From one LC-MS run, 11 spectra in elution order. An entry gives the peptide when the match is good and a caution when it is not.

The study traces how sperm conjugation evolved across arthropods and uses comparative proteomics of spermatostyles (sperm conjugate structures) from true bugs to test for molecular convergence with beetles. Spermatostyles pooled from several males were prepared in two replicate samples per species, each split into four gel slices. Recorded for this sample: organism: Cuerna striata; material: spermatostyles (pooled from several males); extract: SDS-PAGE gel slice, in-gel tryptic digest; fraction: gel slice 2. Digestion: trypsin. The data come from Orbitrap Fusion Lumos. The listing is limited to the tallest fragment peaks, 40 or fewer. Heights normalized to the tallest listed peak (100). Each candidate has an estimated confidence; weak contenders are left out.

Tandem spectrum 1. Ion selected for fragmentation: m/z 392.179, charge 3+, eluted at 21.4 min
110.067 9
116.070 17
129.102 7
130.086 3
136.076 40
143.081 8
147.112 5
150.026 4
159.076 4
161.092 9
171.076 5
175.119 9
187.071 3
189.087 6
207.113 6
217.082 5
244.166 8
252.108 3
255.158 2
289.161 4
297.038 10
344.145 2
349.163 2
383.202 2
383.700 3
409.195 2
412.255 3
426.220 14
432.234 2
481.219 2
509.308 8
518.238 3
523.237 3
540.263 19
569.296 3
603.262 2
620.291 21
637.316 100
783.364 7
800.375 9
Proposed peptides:
1. STDAYPNHNR	0.99
Monoisotopic mass: 1173.5163 Da
Matched intensity: 69%
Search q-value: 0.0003
Precursor neutral mass: 1173.515 Da
Marked peaks: 136.076: Imm-Y, 159.076: internal-DA-CO, 161.092: a2, 171.076: b2-H2O, 175.119: y1, 187.071: internal-DA, 189.087: b2, 217.082: internal-TD, 252.108: internal-NH, 289.161: y2, 349.163: internal-PNH, 409.195: y3-NH3, 426.220: y3, 523.237: y4-NH3, 540.263: y4, 620.291: y5-NH3, 637.316: y5, 800.375: y6

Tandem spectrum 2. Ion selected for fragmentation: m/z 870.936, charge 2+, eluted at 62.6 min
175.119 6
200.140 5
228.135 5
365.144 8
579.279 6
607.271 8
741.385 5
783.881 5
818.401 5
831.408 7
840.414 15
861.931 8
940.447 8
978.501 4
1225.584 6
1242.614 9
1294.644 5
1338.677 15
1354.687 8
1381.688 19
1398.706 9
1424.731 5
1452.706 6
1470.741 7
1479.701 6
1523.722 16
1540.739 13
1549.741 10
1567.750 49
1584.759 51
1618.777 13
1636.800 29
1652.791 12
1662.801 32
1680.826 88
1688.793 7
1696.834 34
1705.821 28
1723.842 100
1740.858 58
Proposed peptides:
1. NLDIERPTYTNLNR with a sodium ion in place of a proton (+21.982 Da); the site is not settled	0.40
2. none of these	0.60
Precursor neutral mass: 1739.857 Da
Marked peaks: 175.119: y1, 200.140: a2, 228.135: b2, 579.279: a5, 607.271: b5, 783.881: b13²⁺, 861.931: precursor-H2O²⁺, 978.501: y8, 1225.584: b10, 1381.688: y11-NH3, 1398.706: y11, 1452.706: b12, 1549.741: b13-NH3, 1740.858: precursor

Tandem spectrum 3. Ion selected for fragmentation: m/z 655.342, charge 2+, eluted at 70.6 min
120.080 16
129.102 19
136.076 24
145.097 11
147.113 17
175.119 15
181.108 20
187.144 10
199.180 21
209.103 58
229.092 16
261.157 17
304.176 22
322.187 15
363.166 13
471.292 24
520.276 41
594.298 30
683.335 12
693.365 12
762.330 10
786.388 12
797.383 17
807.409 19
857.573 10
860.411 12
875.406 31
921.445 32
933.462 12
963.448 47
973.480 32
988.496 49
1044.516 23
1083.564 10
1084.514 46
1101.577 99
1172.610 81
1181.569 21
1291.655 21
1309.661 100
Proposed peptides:
1. HALIIYDDLSK, carrying a sodium ion in place of a proton (+21.982 Da) at an undetermined site	0.90
Precursor neutral mass: 1308.669 Da
Marked peaks: 129.102: y1-H2O, 136.076: Imm-Y, 147.113: y1, 181.108: a2, 209.103: b2, 304.176: b3-H2O, 322.187: b3, 762.330: y6, 875.406: y7, 963.448: b8, 988.496: y8, 1083.564: y9-H2O, 1101.577: y9, 1172.610: y10

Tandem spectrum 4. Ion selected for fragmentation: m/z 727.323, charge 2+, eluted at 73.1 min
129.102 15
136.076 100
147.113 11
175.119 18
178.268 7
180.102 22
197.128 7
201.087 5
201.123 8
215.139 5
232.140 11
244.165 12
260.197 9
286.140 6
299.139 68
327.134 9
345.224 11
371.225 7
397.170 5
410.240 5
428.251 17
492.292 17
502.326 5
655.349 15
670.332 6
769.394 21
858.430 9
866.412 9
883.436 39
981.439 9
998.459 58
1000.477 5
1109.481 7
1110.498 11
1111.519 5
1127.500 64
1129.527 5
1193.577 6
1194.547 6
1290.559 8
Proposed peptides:
1. YYEN(+0.98)NNYFLGR	0.99
Monoisotopic mass: 1452.6310 Da
Matched intensity: 71%
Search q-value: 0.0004
Precursor neutral mass: 1452.631 Da
Marked peaks: 136.076: Imm-Y, 175.119: y1, 232.140: y2, 299.139: a2, 327.134: b2, 345.224: y3, 492.292: y4, 655.349: y5, 769.394: y6, 866.412: y7-NH3, 883.436: y7, 981.439: y8-NH3, 998.459: y8, 1109.481: y9-H2O, 1110.498: y9-NH3, 1127.500: y9, 1290.559: y10

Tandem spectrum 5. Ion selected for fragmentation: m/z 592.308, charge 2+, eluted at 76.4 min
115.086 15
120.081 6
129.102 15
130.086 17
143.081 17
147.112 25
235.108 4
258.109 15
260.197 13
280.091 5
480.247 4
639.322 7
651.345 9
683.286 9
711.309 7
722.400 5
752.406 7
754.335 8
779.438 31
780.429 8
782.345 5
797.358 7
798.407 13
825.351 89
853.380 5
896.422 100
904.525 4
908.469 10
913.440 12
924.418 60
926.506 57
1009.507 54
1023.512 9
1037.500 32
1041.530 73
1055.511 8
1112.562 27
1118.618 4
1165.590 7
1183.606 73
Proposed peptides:
1. AADFGNLNVLK with a sodium ion in place of a proton (+21.982 Da); the site is not settled	0.90
Precursor neutral mass: 1182.601 Da
Marked peaks: 115.086: a2, 120.081: Imm-F, 129.102: y1-H2O, 130.086: y1-NH3, 143.081: b2, 147.112: y1, 260.197: y2, 280.091: b3, 711.309: b7, 797.358: a8, 825.351: b8, 896.422: a9, 904.525: y8, 924.418: b9, 1009.507: a10, 1023.512: y9-H2O, 1037.500: b10, 1041.530: y9, 1112.562: y10, 1183.606: precursor

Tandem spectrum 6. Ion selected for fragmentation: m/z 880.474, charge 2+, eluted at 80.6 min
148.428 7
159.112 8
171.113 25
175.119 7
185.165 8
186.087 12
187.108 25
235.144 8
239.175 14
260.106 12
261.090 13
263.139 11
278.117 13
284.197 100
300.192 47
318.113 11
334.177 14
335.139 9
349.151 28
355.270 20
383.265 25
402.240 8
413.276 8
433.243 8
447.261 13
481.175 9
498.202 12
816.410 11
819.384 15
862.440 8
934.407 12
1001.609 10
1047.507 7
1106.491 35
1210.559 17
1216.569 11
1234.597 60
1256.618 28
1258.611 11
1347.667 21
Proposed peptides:
1. SVLLLPVGC(+57.02)SEHSVLK and a sodium ion in place of a proton (+21.982 Da), position not fixed by the fragments	0.40
2. none of these	0.60
Precursor neutral mass: 1758.933 Da
Marked peaks: 159.112: a2, 187.108: b2, 300.192: b3, 413.276: b4, 1216.569: y11-H2O, 1347.667: y12

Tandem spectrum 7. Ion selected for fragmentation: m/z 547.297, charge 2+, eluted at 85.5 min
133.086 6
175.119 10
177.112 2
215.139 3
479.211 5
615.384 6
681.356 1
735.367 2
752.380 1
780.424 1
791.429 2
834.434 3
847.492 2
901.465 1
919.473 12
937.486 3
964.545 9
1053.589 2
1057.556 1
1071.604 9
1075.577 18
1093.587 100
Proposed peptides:
1. EIVDLVLDR with a sodium ion in place of a proton (+21.982 Da); the site is not settled	0.45
2. EIVDIVLDR + a sodium ion in place of a proton (+21.982 Da) (site open)	0.45
These differ only by I and L, which have the same mass.
Precursor neutral mass: 1092.579 Da
Marked peaks (top candidate): 175.119: y1, 215.139: a2, 479.211: b4, 615.384: y5, 735.367: y6-NH3, 834.434: y7-NH3, 901.465: b8-H2O, 919.473: b8, 964.545: y8, 1093.587: precursor

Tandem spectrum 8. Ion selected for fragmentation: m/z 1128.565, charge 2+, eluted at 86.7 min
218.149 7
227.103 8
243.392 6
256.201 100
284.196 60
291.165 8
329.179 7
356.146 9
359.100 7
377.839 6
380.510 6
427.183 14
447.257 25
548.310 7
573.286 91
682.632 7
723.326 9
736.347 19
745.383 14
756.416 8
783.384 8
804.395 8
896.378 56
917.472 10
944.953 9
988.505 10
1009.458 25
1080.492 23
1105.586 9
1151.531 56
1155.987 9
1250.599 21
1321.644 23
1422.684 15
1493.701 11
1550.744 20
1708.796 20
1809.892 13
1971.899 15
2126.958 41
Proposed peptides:
1. (+57.02)-IIYTGTGATAVAAIC(+57.02)YPEEAK	0.70
2. none of these	0.30
Precursor neutral mass: 2255.115 Da
Marked peaks: 218.149: y2, 227.103: internal-PE, 256.201: a2, 284.196: b2, 329.179: y3-H2O, 356.146: internal-PEE, 427.183: internal-PEEA, 447.257: b3, 548.310: b4, 573.286: y5, 736.347: y6, 745.383: b7-H2O, 896.378: y7, 917.472: b9-H2O, 988.505: b10-H2O, 1009.458: y8, 1080.492: y9, 1105.586: b11, 1151.531: y10, 1250.599: y11, 1321.644: y12, 1422.684: y13, 1493.701: y14, 1550.744: y15, 1708.796: y17

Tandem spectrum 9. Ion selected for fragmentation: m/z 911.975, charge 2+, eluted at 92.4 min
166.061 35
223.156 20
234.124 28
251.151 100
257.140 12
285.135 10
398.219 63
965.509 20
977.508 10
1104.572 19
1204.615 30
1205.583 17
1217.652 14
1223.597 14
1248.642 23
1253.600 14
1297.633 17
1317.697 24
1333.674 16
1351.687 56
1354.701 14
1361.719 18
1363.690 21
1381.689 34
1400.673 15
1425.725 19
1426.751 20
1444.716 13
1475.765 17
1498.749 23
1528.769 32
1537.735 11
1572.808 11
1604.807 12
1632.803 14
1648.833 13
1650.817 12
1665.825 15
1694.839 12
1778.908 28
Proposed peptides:
1. IHFPLVTYAPVISAEK plus a calcium ion in place of two protons (+37.947 Da), site not determined	0.35
2. none of these	0.65
Precursor neutral mass: 1821.935 Da
Marked peaks: 223.156: a2, 251.151: b2, 398.219: b3, 1425.725: y13, 1572.808: y14

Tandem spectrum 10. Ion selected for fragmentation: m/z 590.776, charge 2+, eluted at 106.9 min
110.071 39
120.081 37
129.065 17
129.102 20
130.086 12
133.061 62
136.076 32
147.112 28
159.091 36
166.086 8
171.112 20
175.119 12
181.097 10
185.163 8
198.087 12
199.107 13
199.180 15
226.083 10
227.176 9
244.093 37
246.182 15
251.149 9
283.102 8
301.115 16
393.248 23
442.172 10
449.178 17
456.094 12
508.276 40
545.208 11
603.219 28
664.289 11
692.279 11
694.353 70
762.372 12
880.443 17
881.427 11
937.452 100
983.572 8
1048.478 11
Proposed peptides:
1. N(+0.98)QGWWDFVK	0.90
2. NQ(+0.98)GWWDFVK	0.05
The fragments leave the site open.
Monoisotopic mass: 1179.5349 Da
Matched intensity: 55%
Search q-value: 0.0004
Precursor neutral mass: 1179.537 Da
Marked peaks (top candidate): 120.081: Imm-F, 129.102: y1-H2O, 130.086: y1-NH3, 147.112: y1, 159.091: Imm-W, 226.083: b2-H2O, 244.093: b2, 246.182: y2, 283.102: b3-H2O, 301.115: b3, 393.248: y3, 508.276: y4, 694.353: y5, 880.443: y6, 937.452: y7, 1048.478: y8-NH3

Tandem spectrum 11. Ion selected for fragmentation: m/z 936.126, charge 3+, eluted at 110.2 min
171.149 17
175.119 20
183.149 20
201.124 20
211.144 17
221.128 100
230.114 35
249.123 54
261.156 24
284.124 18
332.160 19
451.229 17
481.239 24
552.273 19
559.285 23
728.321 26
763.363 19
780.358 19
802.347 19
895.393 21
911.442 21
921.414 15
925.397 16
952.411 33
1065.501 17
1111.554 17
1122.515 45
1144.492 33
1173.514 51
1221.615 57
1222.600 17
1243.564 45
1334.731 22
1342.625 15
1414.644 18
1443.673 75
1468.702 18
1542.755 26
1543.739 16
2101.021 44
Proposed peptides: no reliable match
Precursor neutral mass: 2805.356 Da